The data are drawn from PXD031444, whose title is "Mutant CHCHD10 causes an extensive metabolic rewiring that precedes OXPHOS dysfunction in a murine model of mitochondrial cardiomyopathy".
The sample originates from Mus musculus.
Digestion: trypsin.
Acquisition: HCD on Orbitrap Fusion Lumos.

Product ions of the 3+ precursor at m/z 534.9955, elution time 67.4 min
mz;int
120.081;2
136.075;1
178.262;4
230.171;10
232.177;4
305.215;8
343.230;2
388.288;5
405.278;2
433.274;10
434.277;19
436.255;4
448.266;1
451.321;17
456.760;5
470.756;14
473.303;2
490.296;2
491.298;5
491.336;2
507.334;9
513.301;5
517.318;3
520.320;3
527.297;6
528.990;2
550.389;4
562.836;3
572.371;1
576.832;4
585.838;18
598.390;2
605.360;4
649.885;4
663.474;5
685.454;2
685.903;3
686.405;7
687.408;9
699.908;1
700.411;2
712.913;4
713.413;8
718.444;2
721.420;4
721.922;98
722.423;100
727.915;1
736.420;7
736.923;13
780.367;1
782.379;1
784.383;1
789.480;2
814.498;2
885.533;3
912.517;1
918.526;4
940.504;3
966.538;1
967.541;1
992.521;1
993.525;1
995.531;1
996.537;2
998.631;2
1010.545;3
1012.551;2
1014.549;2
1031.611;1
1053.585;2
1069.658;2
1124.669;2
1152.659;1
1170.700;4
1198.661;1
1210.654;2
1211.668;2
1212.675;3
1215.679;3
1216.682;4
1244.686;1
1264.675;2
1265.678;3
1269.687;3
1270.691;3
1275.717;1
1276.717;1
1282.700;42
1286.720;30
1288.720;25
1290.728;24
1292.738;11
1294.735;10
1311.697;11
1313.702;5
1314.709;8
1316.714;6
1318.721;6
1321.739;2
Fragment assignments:
451.321 → y1
550.389 → y2
663.474 → y3
814.498 → y4
885.533 → y5
1069.658 → y7
1170.700 → y8
433.274 → b1
605.360 → b3
718.444 → b4
789.480 → b5
940.504 → b6
1053.585 → b7
1152.659 → b8
491.298 → y6-NH3^2
405.278 → a1
1124.669 → a8
528.990 → precursor-H2O^3
305.215 → whole tag
Hits:
#1 (+304.21)-QTALAELVK(+304.21) with a sodium ion in place of a proton (+21.982 Da) (unlocalised), tentative, 40%
Precursor neutral mass: 1601.965 Da